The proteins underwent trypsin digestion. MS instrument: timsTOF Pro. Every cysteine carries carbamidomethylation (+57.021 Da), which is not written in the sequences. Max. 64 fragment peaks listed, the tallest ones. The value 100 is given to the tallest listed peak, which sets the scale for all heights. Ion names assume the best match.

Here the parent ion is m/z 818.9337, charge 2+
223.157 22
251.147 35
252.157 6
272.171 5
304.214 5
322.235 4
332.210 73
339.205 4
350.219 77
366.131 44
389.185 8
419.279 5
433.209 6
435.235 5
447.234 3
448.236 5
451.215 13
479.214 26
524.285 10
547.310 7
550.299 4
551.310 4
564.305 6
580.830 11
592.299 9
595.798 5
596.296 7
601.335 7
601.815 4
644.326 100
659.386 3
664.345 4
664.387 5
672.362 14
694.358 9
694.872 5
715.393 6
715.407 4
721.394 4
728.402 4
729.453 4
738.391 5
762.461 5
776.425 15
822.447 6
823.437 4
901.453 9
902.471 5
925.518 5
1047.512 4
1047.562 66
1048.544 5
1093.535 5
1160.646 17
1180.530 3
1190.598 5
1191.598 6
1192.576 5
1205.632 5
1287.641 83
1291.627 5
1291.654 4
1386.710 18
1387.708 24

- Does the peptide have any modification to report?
  No, none.

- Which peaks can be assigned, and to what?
  223.16 a2, 272.17 y2, 332.21 b3-H2O, 350.22 b3, 435.24 y3, 595.80 y10++, 596.30 y10++ 13C, 601.82 b11++, 644.33 y11++, 776.43 y6, 1093.54 y9, 1190.60 y10, 1191.60 y10 13C, 1287.64 y11, 1386.71 y12, 1387.71 y12 13C

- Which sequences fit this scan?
  * HIVPPMADIVEYPR	99%

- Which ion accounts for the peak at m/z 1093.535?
  The peak at m/z 1093.535 is y9: the last 9 residues (MADIVEYPR), charge 1+.